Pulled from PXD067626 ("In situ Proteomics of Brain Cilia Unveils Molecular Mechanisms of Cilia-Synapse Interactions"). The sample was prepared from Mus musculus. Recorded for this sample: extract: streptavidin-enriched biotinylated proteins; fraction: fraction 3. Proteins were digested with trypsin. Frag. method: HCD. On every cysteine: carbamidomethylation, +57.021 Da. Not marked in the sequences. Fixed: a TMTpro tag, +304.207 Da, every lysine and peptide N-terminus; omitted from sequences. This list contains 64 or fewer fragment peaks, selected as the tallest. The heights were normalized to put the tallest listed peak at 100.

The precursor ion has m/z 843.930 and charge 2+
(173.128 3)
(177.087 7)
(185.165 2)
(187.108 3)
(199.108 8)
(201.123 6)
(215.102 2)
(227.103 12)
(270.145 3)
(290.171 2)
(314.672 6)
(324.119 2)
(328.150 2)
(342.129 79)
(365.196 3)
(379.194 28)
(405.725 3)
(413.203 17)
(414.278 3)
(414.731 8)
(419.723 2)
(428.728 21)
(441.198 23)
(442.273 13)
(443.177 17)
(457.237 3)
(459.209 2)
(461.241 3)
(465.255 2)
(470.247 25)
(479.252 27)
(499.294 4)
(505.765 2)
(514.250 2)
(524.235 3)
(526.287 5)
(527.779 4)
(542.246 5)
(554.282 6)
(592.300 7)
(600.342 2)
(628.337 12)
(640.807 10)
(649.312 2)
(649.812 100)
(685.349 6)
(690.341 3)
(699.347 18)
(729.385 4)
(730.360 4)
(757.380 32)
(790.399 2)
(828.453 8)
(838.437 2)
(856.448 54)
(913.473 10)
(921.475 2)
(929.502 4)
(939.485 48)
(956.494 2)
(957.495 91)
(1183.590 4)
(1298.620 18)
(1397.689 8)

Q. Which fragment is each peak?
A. y2 +SA = 177.087 | y3 +L = 290.171 | y7 = 730.360 | b1 +H = 442.273 | b2 +G = 499.294 | b3 +E = 628.337 | b4 +E = 757.380 | b5 +V = 856.448 | b6 +T = 957.495 | b6^2 = 479.252 | b7^2 +P = 527.779 | b8 +E = 1183.590 | b8^2 = 592.300 | b9 +D = 1298.620 | b9^2 = 649.812 | b10 +V = 1397.689 | b10^2 = 699.347 | b5-18 = 838.437 | b6-18 = 939.485 | b6-18^2 = 470.247 | b9-18^2 = 640.807 | b10-18^2 = 690.341 | b12-18^2 = 790.399 | a1 = 414.278 | a3 = 600.342 | a4 = 729.385 | a5 = 828.453 | a6 = 929.502 | internal VT-28 = 173.128 | internal DV-28 = 187.108 | internal TP = 199.108 | internal VT = 201.123 | internal DV = 215.102 | internal PE = 227.103 | internal PED-18 = 324.119 | internal TPE = 328.150 | internal PED = 342.129 | internal PEDV = 441.198 | internal TPED = 443.177 | internal EEVT = 459.209 | internal PEDVL = 554.282

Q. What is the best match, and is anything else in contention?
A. HGEEVTPEDVLSA
Probability: 0.99
Close rivals: -

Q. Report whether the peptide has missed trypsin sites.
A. There are none.

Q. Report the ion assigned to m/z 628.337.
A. The ion b3 accounts for m/z 628.337: the first 3 residues (HGE), charge 1+.